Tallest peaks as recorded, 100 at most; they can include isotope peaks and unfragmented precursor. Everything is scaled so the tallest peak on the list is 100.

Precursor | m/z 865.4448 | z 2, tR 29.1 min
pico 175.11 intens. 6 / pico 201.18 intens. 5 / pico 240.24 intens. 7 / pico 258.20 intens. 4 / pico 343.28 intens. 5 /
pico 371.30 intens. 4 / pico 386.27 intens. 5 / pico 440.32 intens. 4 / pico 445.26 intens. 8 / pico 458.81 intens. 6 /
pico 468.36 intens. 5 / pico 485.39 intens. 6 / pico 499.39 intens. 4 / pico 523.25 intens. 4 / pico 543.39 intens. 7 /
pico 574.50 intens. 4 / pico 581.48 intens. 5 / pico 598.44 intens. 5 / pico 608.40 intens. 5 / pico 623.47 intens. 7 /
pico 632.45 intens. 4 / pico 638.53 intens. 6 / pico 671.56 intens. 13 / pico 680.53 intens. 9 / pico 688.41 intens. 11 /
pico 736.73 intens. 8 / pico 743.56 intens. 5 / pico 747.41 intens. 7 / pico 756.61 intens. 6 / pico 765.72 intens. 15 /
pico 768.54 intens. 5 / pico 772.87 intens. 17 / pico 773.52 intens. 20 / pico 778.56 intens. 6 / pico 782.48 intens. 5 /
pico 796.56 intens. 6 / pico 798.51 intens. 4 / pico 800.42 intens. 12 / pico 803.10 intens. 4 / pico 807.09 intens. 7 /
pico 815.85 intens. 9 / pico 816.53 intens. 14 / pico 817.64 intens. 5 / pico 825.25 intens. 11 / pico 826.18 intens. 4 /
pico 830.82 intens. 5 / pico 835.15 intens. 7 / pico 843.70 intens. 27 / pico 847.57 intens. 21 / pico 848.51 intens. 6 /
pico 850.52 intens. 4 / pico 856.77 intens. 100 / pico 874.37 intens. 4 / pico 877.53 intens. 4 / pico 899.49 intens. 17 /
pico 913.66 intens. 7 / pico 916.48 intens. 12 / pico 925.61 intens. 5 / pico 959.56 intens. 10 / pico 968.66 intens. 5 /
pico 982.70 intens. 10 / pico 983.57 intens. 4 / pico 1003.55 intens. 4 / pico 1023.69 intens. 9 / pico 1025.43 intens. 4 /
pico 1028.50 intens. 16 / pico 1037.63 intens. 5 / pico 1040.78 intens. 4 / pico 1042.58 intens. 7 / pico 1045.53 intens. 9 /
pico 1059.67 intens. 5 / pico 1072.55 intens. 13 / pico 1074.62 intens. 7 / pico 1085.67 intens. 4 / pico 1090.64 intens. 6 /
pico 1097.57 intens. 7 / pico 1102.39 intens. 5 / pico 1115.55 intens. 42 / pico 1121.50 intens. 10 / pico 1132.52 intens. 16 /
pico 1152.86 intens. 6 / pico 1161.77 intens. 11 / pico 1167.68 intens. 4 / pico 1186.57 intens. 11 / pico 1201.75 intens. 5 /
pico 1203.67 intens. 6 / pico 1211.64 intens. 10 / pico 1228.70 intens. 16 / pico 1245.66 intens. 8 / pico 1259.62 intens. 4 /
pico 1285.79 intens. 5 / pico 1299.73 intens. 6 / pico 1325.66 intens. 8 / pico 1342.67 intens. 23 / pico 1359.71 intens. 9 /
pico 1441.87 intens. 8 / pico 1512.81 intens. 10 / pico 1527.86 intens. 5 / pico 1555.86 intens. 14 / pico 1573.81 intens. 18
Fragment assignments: 856.77 is precursor-H2O++; 1115.55 is y9-NH3; 1342.67 is y11-NH3; 899.49 is y7-NH3; 1228.70 is y10-NH3; 1132.52 is y9; 1028.50 is y8-NH3; 765.72 is y13++; 1555.86 is b14; 800.42 is y6-NH3; 916.48 is y7; 688.41 is y5; 1512.81 is y13-NH3; 1359.71 is y11; 815.85 is y14++; 680.53 is y11++; 1045.53 is y8; 445.26 is y3; 1245.66 is y10; 1441.87 is b13; 623.47 is y10++; 913.66 is b9; 1042.58 is b10; 240.24 is b3-H2O; 485.39 is b5; 458.81 is y7++; 175.11 is y1; 796.56 is b8-H2O; 468.36 is b5-NH3; 598.44 is b6; 343.28 is a4; 1285.79 is b12; 581.48 is b6-NH3; 1527.86 is a14; 201.18 is b2; 574.50 is y4; 371.30 is b4; 258.20 is b3
Putative IDs:
  VTGLNLSEVENERNR (confident)
PTMs: none; Monoisotopic mass: 1728.8755 Da; Precursor error: -0.2 ppm; Cleavages seen: 14 of 14; Observed mass: 1728.875 Da; Residues the ladder does not order: none

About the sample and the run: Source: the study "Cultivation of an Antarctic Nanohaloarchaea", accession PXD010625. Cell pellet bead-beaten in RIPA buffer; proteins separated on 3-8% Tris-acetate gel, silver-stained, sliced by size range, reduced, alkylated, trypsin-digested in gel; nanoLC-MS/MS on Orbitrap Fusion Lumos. Sample details: run type: fraction series; organism: Candidatus Nanohaloarchaeum antarcticus with Halorubrum lacusprofundi (enrichment co-culture); material: cells (whole cell protein extract); extract: SDS-PAGE gel slice, in-gel trypsin digest; fraction: gel slice below 52 kDa. Protease used: trypsin. The spectra were recorded on Orbitrap Fusion Lumos. Expect fragment mass errors of up to 0.5 m/z.